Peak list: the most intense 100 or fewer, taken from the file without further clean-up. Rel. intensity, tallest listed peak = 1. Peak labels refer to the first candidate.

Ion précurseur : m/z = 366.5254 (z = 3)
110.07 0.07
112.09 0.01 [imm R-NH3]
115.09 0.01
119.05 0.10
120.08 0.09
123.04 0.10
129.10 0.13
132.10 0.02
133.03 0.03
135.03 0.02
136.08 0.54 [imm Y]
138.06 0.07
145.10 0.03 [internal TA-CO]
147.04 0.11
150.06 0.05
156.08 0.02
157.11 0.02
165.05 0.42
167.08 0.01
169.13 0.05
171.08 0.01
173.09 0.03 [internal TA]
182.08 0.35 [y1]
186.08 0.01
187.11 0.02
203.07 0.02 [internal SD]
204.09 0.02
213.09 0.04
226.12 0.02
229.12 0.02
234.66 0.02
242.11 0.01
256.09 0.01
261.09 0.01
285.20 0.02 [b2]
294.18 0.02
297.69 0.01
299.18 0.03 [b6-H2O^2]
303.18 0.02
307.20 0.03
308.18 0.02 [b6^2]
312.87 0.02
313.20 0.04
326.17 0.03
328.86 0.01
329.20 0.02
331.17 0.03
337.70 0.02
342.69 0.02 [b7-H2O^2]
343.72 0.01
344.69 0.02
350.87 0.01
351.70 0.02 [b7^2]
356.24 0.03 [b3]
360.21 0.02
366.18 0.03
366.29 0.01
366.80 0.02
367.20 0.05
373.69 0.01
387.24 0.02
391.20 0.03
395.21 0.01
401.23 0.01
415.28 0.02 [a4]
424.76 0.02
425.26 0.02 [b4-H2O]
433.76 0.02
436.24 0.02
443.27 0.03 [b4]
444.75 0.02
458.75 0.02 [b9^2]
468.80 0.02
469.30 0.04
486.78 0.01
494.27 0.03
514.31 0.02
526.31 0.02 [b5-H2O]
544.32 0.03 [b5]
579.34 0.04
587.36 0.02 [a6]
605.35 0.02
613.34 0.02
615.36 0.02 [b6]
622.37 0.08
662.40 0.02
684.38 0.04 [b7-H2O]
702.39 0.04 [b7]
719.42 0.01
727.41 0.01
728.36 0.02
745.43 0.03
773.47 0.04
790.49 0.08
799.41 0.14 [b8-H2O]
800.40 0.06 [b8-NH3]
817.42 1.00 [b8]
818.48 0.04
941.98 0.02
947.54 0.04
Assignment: RKASTASDVY
How sure: confident
Not ruled out: n/a
Modifications: none; Elemental formula: C46H76N14O17; Precursor mass error: +2.8 ppm; Backbone bonds with an ion: 8 of 9; Protein match: Receptor-interacting serine/threonine-protein kinase 3 (RIPK3, Q9Y572); Location: 196-205; Measured neutral mass: 1096.554 Da

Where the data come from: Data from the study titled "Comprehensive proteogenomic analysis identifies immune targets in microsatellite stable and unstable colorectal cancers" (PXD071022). Species sampled: Homo sapiens. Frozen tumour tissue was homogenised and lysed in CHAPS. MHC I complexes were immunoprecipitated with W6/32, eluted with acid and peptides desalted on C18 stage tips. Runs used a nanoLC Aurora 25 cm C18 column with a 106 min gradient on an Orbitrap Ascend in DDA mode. Sample conditions: material: primary tumor tissue (colon); clinical group: colorectal adenocarcinoma; extract: HLA class I peptides (W6/32 immunoprecipitation). No protease was used to prepare these peptides. Data acquired on Orbitrap Ascend.